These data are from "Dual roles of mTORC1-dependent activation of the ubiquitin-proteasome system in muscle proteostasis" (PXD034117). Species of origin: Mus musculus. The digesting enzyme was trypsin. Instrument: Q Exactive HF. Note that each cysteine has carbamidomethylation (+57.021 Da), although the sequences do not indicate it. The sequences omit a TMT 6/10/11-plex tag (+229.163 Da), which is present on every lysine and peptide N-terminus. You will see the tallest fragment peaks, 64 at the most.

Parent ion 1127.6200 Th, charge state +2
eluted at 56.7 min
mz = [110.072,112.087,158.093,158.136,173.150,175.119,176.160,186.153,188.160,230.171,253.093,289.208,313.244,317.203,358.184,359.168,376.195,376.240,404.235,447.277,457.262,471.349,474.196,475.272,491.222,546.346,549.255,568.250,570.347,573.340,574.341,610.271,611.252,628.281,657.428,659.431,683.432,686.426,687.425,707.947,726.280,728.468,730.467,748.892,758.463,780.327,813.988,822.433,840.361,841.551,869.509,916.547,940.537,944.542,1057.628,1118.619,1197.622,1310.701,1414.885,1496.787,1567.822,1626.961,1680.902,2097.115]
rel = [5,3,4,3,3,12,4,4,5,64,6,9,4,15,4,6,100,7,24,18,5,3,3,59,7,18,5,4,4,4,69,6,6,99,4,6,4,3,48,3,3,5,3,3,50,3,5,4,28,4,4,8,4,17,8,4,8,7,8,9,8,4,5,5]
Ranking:
1. SSAVLAWLKPDHDGGSR - 0.90
Formula: C94[13C]8H162N26[15N]2O29
Matched intensity: 93%
Cleavages seen: 13 of 16
Source protein: Titin (Ttn, A2ASS6)
Residues whose order the peaks leave open: P10-D11, G14-S16
Peak identities:
- 376.195: y4
- 628.281: y6
- 574.341: b4
- 230.171: intact tag
- 475.272: b3
- 758.463: b6
- 687.425: b5
- 840.361: y8
- 404.235: b2
- 447.277: a3
- 546.346: a4
- 944.542: b7
- 317.203: b1
- 175.119: y1
- 1496.787: y11
- 289.208: a1
- 1057.628: b8
- 1197.622: y9
- 1414.885: b9
- 916.547: a7
- 1567.822: y12
- 491.222: y5
- 376.240: a2
- 1310.701: y10
- 253.093: internal-DH
- 659.431: a5
- 611.252: y6-17
- 610.271: y6-18
- 359.168: y4-17
- 1680.902: y13
- 110.072: immonium H
- 728.468: internal-AWLK
- 813.988: b11^2
- 457.262: b3-18
- 1626.961: b11
- 657.428: internal-WLK
- 570.347: internal-KPD
- 358.184: y4-18
- 158.093: y1-17
- 1118.619: precursor-18^2
- 683.432: internal-LKPD
- 726.280: y7-17
- 471.349: internal-LK
- 474.196: y5-17
- 730.467: a6
- 112.087: immonium R-17
- 748.892: y11^2
- 707.947: b9^2